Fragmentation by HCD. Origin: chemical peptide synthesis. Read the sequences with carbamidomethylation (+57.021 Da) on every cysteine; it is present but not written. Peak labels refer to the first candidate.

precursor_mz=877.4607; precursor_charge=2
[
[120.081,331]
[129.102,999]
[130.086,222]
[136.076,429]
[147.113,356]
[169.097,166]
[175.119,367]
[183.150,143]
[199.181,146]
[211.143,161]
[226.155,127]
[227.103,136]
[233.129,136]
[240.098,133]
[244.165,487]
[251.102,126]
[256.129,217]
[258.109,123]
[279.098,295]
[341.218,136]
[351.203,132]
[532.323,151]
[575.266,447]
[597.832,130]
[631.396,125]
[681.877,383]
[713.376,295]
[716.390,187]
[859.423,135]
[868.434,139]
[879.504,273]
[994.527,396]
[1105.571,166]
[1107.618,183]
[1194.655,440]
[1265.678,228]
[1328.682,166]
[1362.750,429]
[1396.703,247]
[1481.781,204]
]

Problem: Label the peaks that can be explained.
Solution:
- imm F, 120.081
- imm Y, 136.076
- internal PA, 169.097
- y1, 175.119
- internal LP-CO, 183.150
- internal LP, 211.143
- a2, 251.102
- internal PAS, 256.129
- b2, 279.098
- y4, 532.323
- y10++, 597.832
- y5, 631.396
- y12++, 681.877
- y7, 879.504
- y8, 994.527
- y9, 1107.618
- y10, 1194.655
- y11, 1265.678
- y12, 1362.750

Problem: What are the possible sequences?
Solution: YDLPASIDFTVKQTR (0.99)

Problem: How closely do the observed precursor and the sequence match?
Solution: From the calculated m/z, 877.4596, an error of +1.3 ppm follows.

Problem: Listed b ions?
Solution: b2.

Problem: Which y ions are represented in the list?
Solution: y1, y4, y5, y7, y8, y9, y10, y11 and y12.

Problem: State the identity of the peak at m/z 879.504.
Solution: Peak m/z 879.504 -> y7: the last 7 residues (FTVKQTR), charge 1+.